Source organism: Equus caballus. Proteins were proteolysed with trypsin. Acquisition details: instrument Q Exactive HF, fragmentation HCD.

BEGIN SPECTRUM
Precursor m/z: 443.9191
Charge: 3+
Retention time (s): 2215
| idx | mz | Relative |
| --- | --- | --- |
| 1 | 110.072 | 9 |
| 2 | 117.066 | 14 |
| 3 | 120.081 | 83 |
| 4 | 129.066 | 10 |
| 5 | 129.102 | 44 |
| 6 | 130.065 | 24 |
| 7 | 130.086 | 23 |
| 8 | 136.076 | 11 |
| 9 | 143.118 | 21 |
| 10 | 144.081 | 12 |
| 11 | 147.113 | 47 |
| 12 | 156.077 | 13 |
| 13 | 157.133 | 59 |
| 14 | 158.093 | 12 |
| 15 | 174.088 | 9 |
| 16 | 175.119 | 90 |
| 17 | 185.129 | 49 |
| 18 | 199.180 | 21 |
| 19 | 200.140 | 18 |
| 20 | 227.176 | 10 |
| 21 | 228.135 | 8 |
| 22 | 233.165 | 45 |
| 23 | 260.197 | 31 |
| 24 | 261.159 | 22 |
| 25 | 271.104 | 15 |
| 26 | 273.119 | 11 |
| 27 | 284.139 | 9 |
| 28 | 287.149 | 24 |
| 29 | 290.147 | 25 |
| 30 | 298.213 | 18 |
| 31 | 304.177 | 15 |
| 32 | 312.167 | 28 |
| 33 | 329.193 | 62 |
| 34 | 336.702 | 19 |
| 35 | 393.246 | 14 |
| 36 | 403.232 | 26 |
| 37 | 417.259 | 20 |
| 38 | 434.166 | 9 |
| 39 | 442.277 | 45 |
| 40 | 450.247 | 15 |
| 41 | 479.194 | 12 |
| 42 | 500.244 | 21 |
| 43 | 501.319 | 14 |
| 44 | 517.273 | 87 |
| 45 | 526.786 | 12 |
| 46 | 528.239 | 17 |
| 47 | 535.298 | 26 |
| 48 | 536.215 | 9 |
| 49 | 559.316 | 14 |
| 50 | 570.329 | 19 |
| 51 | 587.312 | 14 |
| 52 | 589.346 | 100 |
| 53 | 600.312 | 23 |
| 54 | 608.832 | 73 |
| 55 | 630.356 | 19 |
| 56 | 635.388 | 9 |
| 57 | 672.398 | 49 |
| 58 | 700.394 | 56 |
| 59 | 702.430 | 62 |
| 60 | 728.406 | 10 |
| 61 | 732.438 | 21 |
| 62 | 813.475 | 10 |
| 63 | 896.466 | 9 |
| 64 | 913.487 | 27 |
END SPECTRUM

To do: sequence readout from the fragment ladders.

Precursor (3+) at m/z 443.9191: neutral mass 1328.735 Da.

y-ion series, C-terminus onward, starting at 19.018 (water plus a proton):
y1 175.119: +156.101 = R
y2 290.147: +115.028 = D
y3 403.232: +113.085 = L/I
y4 517.273: +114.041 = N
y5 630.356: +113.083 = L/I
y7 913.487: +283.131 = a gap that could be P + W
Difference between MH+ and the last y ion: 416.26 = a gap (residues unknown)

b ladder (N-terminus first), start = proton (1.007):
b2 261.159: +260.152 = a gap that could be F + L/I
b3 417.259: +156.100 = R
b5 700.394: +283.135 = a gap that could be P + W
b6 813.475: +113.081 = L/I

So far the sequence reads <gap 260.152>R<gap 283.135>LNLDR, with masses in place of the unread parts. Any L could be I.

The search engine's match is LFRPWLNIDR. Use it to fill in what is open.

- LF: calculated 260.152, observed 260.152
- PW: calculated 283.132, observed 283.135
Peptide mass: 1328.735 Da (calculated).

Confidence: 99%
Ion assignments:
120.081 → imm. F
158.093 → y(1)-NH3
175.119 → y(1)
233.165 → a(2)
261.159 → b(2)
273.119 → y(2)-NH3
290.147 → y(2)
403.232 → y(3)
417.259 → b(3)
500.244 → y(4)-NH3
517.273 → y(4)
526.786 → y(8)-NH3++
535.298 → y(8)++
587.312 → internal FRPW
600.312 → y(9)-NH3++
608.832 → y(9)++
630.356 → y(5)
672.398 → a(5)
700.394 → b(5)
813.475 → b(6)
896.466 → y(7)-NH3
913.487 → y(7)